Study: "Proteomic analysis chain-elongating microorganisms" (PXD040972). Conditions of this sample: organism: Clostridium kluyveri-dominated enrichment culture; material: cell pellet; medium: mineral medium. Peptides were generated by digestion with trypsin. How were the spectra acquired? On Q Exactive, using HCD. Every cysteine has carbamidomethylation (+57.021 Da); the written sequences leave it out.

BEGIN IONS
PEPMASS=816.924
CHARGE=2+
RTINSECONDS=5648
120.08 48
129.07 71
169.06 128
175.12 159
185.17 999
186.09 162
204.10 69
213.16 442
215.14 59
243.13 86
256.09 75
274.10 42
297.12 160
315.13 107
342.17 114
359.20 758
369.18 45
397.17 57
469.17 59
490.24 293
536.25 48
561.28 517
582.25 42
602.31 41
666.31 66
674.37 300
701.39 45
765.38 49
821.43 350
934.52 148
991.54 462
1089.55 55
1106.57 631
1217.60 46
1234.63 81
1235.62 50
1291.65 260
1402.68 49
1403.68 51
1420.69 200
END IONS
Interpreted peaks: 175.12 = y1 +R, 359.20 = y3 +PS, 490.24 = y4 +M, 561.28 = y5 +A, 674.37 = y6 +I, 821.43 = y7 +F, 934.52 = y8 +L, 991.54 = y9 +G, 1106.57 = y10 +N[Deamidated], 1234.63 = y11 +Q, 1291.65 = y12 +G, 1420.69 = y13 +E, 213.16 = b2 +VI, 1217.60 = y11-NH3, 1402.68 = y13-H2O, 185.17 = a2, 186.09 = internal GQ, 215.14 = internal IE-CO, 243.13 = internal IE, 297.12 = internal EGQ-H2O, 315.13 = internal EGQ, 120.08 = imm. F, 1403.68 = y13-H2O isotope
Candidate: VIEGQN[Deamidated]GLFIAMPSR
Assignment confidence: 0.99
Modifications: deamidation on N6
Formula: C72H117N19O22S
Intensity explained: 86%